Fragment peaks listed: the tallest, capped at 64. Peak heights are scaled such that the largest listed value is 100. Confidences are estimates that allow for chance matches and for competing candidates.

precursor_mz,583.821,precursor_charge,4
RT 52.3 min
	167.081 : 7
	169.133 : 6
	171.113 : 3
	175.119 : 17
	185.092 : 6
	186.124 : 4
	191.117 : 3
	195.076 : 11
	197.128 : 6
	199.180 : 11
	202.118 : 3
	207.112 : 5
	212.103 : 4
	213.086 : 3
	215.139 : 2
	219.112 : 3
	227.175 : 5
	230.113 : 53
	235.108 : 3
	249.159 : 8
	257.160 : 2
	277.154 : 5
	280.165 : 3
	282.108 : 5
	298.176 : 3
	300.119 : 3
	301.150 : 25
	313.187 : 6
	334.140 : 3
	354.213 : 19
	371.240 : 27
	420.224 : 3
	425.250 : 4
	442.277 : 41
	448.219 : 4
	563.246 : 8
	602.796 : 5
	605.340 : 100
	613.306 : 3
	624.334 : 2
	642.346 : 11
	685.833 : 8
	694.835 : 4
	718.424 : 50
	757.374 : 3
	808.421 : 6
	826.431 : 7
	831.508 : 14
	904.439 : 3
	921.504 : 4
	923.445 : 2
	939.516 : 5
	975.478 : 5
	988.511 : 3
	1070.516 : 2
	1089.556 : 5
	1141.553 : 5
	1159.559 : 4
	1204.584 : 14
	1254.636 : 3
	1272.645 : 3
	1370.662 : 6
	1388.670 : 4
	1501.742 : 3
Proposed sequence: TQAFDPSKLTDPSLIIYAPVR - 99%
Mods: none
Bond coverage: 14 of 20
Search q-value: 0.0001
Measured neutral mass: 2331.255 Da
Order not shown by the fragments: T1-Q2, P6-L9, P12-S13, P19-V20
Peak annotations:
	167.081 : 7 internal-PS-H2O
	169.133 : 6 internal-PV-CO
	171.113 : 3 unknown
	175.119 : 17 y1
	185.092 : 6 internal-PS
	186.124 : 4 y3++
	191.117 : 3 internal-AF-CO
	195.076 : 11 unknown
	197.128 : 6 internal-PV
	199.180 : 11 internal-LI-CO
	202.118 : 3 a2
	207.112 : 5 internal-YA-CO
	212.103 : 4 b2-H2O
	213.086 : 3 b2-NH3
	215.139 : 2 internal-LT
	219.112 : 3 internal-AF
	227.175 : 5 internal-LI
	230.113 : 53 b2
	235.108 : 3 internal-YA
	249.159 : 8 internal-IY-CO
	257.160 : 2 y2-NH3
	277.154 : 5 internal-IY
	280.165 : 3 internal-PSL-H2O
	282.108 : 5 internal-DPS-H2O
	298.176 : 3 internal-PSL
	300.119 : 3 internal-DPS
	301.150 : 25 b3
	313.187 : 6 internal-PSK
	334.140 : 3 internal-AFD
	354.213 : 19 y3-NH3
	371.240 : 27 y3
	420.224 : 3 a4
	425.250 : 4 y4-NH3
	442.277 : 41 y4
	448.219 : 4 b4
	563.246 : 8 b5
	602.796 : 5 b11++
	605.340 : 100 y5
	613.306 : 3 unknown
	624.334 : 2 unknown
	642.346 : 11 internal-PSKLTD
	685.833 : 8 b13-H2O++
	694.835 : 4 b13++
	718.424 : 50 y6
	757.374 : 3 unknown
	808.421 : 6 unknown
	826.431 : 7 unknown
	831.508 : 14 y7
	904.439 : 3 unknown
	921.504 : 4 unknown
	923.445 : 2 unknown
	939.516 : 5 unknown
	975.478 : 5 unknown
	988.511 : 3 b9
	1070.516 : 2 unknown
	1089.556 : 5 b10
	1141.553 : 5 unknown
	1159.559 : 4 unknown
	1204.584 : 14 b11
	1254.636 : 3 unknown
	1272.645 : 3 unknown
	1370.662 : 6 b13-H2O
	1388.670 : 4 b13
	1501.742 : 3 b14

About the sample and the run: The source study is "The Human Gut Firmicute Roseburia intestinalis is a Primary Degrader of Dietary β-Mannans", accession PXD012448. Taxonomy: Roseburia intestinalis L1-82. The study asks how the gut Firmicute Roseburia intestinalis degrades dietary β-mannans. Cultures grown on YCFA with glucose or acetylated galactoglucomannan (AcGGM) as sole carbon source were compared by label-free proteomics of gel-fractionated proteins. The sample: strain: L1-82; genome: PRJNA30005; medium: YCFA with 0.5% glucose; time: mid-exponential phase. Protein cleavage by trypsin. Spectra were recorded on Q Exactive using HCD fragmentation.